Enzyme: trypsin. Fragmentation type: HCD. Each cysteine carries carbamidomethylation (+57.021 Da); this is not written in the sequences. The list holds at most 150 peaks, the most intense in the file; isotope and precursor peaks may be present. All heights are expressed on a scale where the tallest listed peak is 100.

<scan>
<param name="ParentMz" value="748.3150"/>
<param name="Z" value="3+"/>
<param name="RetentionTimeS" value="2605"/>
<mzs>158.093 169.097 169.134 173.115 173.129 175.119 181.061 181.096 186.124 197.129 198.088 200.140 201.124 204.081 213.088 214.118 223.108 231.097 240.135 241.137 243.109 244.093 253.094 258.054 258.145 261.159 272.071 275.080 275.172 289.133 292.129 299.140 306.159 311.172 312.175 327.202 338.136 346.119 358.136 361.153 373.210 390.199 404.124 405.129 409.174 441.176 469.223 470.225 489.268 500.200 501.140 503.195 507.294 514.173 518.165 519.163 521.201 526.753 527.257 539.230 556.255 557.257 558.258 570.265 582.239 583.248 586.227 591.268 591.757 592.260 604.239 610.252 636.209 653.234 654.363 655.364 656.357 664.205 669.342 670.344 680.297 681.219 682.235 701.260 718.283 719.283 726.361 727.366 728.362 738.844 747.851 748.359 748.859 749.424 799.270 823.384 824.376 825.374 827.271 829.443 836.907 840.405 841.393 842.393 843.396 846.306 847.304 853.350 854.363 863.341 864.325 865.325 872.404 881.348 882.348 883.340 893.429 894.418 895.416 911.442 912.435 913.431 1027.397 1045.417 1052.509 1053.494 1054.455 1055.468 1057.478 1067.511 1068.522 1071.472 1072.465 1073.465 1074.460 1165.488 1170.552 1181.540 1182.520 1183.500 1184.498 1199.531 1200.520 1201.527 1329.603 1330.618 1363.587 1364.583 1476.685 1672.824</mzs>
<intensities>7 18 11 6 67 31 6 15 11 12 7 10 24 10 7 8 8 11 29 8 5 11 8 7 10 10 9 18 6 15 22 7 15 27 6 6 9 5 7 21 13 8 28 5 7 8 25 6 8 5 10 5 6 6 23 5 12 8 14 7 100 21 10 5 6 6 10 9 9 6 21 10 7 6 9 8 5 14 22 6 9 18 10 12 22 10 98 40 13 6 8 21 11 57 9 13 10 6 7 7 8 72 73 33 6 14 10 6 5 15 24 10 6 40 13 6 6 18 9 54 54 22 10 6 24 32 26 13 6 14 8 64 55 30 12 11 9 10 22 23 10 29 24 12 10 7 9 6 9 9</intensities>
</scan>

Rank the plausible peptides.
TVCNENYYQCANGISYMR [confident, 99%]

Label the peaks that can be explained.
[(175.12, "y1"), (306.16, "y2"), (469.22, "y3"), (556.26, "y4"), (669.34, "y5"), (726.36, "y6"), (840.41, "y7"), (911.44, "y8"), (1071.47, "y9"), (1199.53, "y10"), (201.12, "b2"), (361.15, "b3"), (604.24, "b5"), (718.28, "b6"), (881.35, "b7"), (158.09, "y1-17"), (289.13, "y2-17"), (539.23, "y4-17"), (823.38, "y7-17"), (893.43, "y8-18"), (894.42, "y8-17"), (1054.46, "y9-17"), (591.27, "y10-18^2"), (591.76, "y10-17^2"), (586.23, "b5-18"), (701.26, "b6-17"), (863.34, "b7-18"), (864.33, "b7-17"), (173.13, "a2"), (853.35, "a7"), (240.14, "int. GIS-18"), (243.11, "int. ANG"), (244.09, "int. NE"), (258.15, "int. GIS"), (275.08, "int. CN"), (292.13, "int. YQ"), (346.12, "int. CAN"), (358.14, "int. NEN"), (404.12, "int. CNE"), (441.18, "int. NYY"), (503.20, "int. VCNE"), (518.17, "int. CNEN"), (521.20, "int. NENY"), (241.14, "int. GIS-18 iso1"), (405.13, "int. CNE iso1"), (470.23, "y3 iso1"), (519.16, "int. CNEN iso1"), (557.26, "y4 iso1"), (558.26, "y4 iso2"), (592.26, "y10-17^2 iso1"), (670.34, "y5 iso1"), (719.28, "b6 iso1"), (727.37, "y6 iso1"), (728.36, "y6 iso2"), (865.33, "b7-17 iso1"), (882.35, "b7 iso1"), (895.42, "y8-17 iso1")]

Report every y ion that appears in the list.
y1, y2, y3, y4, y5, y6, y7, y8, y9 and y10.

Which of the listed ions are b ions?
b2, b3, b5, b6 and b7.

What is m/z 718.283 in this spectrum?
The peak at m/z 718.283 is b6: the first 6 residues (TVCNEN), charge 1+.